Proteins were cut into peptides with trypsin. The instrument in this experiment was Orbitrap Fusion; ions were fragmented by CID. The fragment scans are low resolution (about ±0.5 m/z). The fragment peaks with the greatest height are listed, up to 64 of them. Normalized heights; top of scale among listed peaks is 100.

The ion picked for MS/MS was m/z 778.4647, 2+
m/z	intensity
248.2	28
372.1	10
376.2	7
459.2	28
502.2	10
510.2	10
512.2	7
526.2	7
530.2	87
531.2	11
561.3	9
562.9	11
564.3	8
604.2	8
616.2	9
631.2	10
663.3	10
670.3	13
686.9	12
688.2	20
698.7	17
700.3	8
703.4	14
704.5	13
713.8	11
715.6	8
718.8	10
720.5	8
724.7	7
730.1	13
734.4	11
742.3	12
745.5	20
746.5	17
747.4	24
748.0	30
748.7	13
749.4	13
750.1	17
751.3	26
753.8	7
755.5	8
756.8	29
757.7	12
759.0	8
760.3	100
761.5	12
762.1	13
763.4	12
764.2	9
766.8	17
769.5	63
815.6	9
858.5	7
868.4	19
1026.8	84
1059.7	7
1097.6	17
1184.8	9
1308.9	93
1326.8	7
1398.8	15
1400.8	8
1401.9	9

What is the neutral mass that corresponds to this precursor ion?
The expression (m/z − 1.00728) × 2 evaluates to 1554.915 Da.

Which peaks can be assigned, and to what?
372.1 = b2, 376.2 = y1, 459.2 = b3, 502.2 = a4, 530.2 = y3 or b4, 631.2 = y4, 670.3 = y5-H2O or a6, 688.2 = y5, 769.5 = precursor-H2O²⁺, 858.5 = y6, 868.4 = b7, 1026.8 = y8, 1097.6 = y9

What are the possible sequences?
[TMT6plex]-AASAPAK[Acetyl]GTPGK[TMT6plex]
How sure: 99%

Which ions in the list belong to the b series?
b2, b3 and b7.

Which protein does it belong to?
Treacle protein (TCOF1, Q13428), residues 302 to 313.

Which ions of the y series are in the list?
y1, y4, y5, y6, y8 and y9.

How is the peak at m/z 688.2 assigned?
The signal at m/z 688.2 corresponds to y5, namely the last 5 residues (GTPGK), charge 1+.